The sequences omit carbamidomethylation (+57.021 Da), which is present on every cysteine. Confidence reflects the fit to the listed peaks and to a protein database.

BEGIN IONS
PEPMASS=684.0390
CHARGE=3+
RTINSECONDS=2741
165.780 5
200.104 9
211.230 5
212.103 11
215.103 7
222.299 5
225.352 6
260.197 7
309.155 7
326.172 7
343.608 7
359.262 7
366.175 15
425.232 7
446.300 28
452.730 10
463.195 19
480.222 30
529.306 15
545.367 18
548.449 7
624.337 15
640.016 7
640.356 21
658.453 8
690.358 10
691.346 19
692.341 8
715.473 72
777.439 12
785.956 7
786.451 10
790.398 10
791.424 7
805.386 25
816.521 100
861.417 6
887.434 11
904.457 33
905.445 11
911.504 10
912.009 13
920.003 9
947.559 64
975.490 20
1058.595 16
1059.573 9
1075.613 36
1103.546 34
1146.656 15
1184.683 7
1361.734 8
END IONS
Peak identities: 260.197 is y2 +LK | 359.262 is y3 +V | 446.300 is y4 +S | 545.367 is y5 +V | 658.453 is y6 +L | 715.473 is y7 +G | 816.521 is y8 +T | 947.559 is y9 +M | 1075.613 is y10 +Q | 1146.656 is y11 +A | 785.956 is y15(2+) | 920.003 is y18(2+) +PGN | 212.103 is b3 +GGP | 309.155 is b4 +P | 366.175 is b5 +G | 480.222 is b6 +N | 690.358 is b8 +PI | 805.386 is b9 +D | 904.457 is b10 +V | 975.490 is b11 +A | 1103.546 is b12 +Q | 1058.595 is y10-NH3 | 529.306 is y10-H2O(2+) | 777.439 is y15-NH3(2+) | 911.504 is y18-NH3(2+) | 463.195 is b6-NH3 | 887.434 is b10-NH3 | 200.104 is internal-AQ | 215.103 is internal-DV | 326.172 is internal-PID | 624.337 is internal-PIDVAQ | 912.009 is y18-NH3(2+)+i
Call: GGPPGNPIDVAQMTGLVSVLK [99%]
Monoisotopic mass: 2049.0929 Da
Error: +1.1 ppm
Share of listed intensity explained: 80%
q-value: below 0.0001
Protein match: Periplasmic binding protein domain-containing protein (FEAC_28220, A0A0D8FQN3)
Organism: Ferrimicrobium acidiphilum
Peptide ends: one end was not made by the enzyme

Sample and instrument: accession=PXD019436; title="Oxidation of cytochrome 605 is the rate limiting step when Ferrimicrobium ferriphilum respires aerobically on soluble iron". This one is from Ferrimicrobium acidiphilum DSM 19497. Experimental condition: strain: DSM 19497; material: cells. Protein digestion was performed with trypsin. Peptides were fragmented with HCD and the spectra were recorded on Orbitrap Fusion.